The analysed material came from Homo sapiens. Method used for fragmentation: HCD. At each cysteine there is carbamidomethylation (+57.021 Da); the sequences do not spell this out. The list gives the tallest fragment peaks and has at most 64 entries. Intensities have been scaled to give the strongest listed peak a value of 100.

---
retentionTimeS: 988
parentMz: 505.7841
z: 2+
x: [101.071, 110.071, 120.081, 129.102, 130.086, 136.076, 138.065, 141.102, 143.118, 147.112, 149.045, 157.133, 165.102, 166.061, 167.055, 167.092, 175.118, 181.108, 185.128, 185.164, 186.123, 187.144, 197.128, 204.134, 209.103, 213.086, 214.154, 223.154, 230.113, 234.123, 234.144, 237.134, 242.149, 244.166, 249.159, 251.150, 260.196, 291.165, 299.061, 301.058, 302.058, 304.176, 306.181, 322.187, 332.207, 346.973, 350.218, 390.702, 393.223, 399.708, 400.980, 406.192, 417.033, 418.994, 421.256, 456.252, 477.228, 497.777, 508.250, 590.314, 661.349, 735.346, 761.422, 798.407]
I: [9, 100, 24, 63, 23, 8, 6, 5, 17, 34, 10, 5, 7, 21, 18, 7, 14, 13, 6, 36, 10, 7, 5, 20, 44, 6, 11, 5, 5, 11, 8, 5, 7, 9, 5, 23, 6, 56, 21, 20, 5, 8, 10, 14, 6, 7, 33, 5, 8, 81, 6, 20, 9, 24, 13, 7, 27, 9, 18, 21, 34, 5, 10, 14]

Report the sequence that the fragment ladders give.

Precursor m/z = 505.7841, charge = 2+, neutral mass = 1009.554 Da.

y ladder (C-terminus first), start = water + proton (19.018):
y1 147.112: +128.094 = K
y2 204.134: +57.022 = G
y3 291.165: +87.031 = S
y4 406.192: +115.027 = perhaps D
y5 477.228: +71.036 = A
y6 590.314: +113.086 = L/I
y7 661.349: +71.035 = A
y8 798.407: +137.058 = H
From the last y ion up to MH+: 212.15 = maybe L/I + V; order not shown

Reading the b ions from the N-terminus, with a proton (1.007) as the start:
b? 350.218: +349.211 = residues left unassigned
b? 421.256: +71.038 = A

Reading, N- to C-terminus: {212.15}HALA{115.027}SGK (unresolved stretches are given as masses). I and L are not distinguished.

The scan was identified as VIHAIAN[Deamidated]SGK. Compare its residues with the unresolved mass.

VI weighs 212.152, for the gap of 212.15.
N[Deamidated] weighs 115.027, for the gap of 115.027.
The whole peptide comes to 1009.556 Da, against 1009.554 measured.

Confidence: 0.99
Identified fragments:
immonium H	110.071
y8²⁺	399.708
y1-H2O	129.102
y3	291.165
internal HA	209.103
a2	185.164
y7	661.349
y1	147.112
b3	350.218
y5	477.228
y1-NH3	130.086
internal IH	251.150
y6	590.314
y2	204.134
y4	406.192
internal IHA	322.187
y8	798.407
b4	421.256
internal HA-CO	181.108
y2-H2O	186.123
internal HAIA	393.223
y9²⁺	456.252
internal AI	185.128
b3-H2O	332.207
internal IH-CO	223.154
y5-H2O²⁺	230.113
y8-H2O²⁺	390.702
internal AI-CO	157.133